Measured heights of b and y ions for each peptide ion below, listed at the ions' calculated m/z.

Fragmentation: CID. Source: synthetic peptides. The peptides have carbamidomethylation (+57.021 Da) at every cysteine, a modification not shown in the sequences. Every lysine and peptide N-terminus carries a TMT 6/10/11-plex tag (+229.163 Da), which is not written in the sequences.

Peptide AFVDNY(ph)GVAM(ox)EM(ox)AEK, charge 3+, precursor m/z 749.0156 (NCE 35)
288.6814/4 (y3(2+))
301.2073/11 (b1)
362.1991/4 (y4(2+))
376.2757/100 (y1)
426.7204/14 (y5(2+))
448.2757/5 (b2)
500.2381/68 (y6(2+))
505.3183/70 (y2)
535.7566/58 (y7(2+))
547.3442/8 (b3)
576.3555/78 (y3)
585.2908/13 (y8(2+))
613.8016/24 (y9(2+))
662.3711/22 (b4)
723.3909/74 (y4)
735.3164/32 (y10(2+))
776.4140/13 (b5)
792.3378/12 (y11(2+))
849.8513/10 (y12(2+))
852.4334/42 (y5)
899.3855/3 (y13(2+))
972.9197/3 (y14(2+))
999.4688/19 (y6)
1019.4437/29 (b6)
1070.5060/20 (y7)
1076.4651/26 (b7)
1169.5743/4 (y8)
1175.5336/82 (b8)
1226.5958/4 (y9)
1246.5707/54 (b9)
1393.6061/16 (b10)
1522.6487/3 (b11)

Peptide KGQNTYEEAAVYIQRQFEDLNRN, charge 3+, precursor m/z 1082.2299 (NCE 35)
454.2170/1 (y7(2+))
516.2889/11 (y4)
575.8347/1 (b6(2+))
587.4281/6 (b1)
596.2969/2 (y9(2+))
631.3158/4 (y5)
640.3560/5 (b7(2+))
644.4496/1 (b2)
660.3262/2 (y10(2+))
704.8773/7 (b8(2+))
716.8682/2 (y11(2+))
740.3958/15 (b9(2+))
760.3584/1 (y6)
772.5081/4 (b3)
775.9144/21 (b10(2+))
825.4486/14 (b11(2+))
847.9341/2 (y13(2+))
886.5511/4 (b4)
906.9803/7 (b12(2+))
907.4268/5 (y7)
918.9712/6 (y15(2+))
963.5223/6 (b13(2+))
983.4925/10 (y16(2+))
987.5988/3 (b5)
1027.5516/5 (b14(2+))
1035.4854/5 (y8)
1048.0138/5 (y17(2+))
1105.6022/4 (b15(2+))
1129.5454/2 (y18(2+))
1150.6621/1 (b6)
1169.6315/2 (b16(2+))
1180.0693/1 (y19(2+))
1237.0907/1 (y20(2+))
1243.1656/3 (b17(2+))
1279.7047/6 (b7)
1307.6869/22 (b18(2+))
1329.6307/7 (y22(2+))
1365.2004/100 (b19(2+))
1408.7473/6 (b8)
1421.7424/3 (b20(2+))
1478.7639/5 (b21(2+))
1479.7844/5 (b9)
1550.8215/3 (b10)
1649.8899/2 (b11)

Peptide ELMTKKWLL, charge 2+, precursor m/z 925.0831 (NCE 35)
359.2128/9 (b1)
472.2969/16 (b2)
531.3251/2 (b5(2+))
573.3942/1 (y5(2+))
603.3373/11 (b3)
623.9180/15 (y6(2+))
689.4382/6 (y7(2+))
704.3850/9 (b4)
709.9540/48 (b6(2+))
745.9803/35 (y8(2+))
788.5232/48 (y4)
802.9937/100 (b7(2+))
859.5358/90 (b8(2+))
1061.6429/10 (b5)
1145.7811/8 (y5)
1246.8287/12 (y6)
1377.8693/9 (y7)
1418.9009/1 (b6)
1490.9532/7 (y8)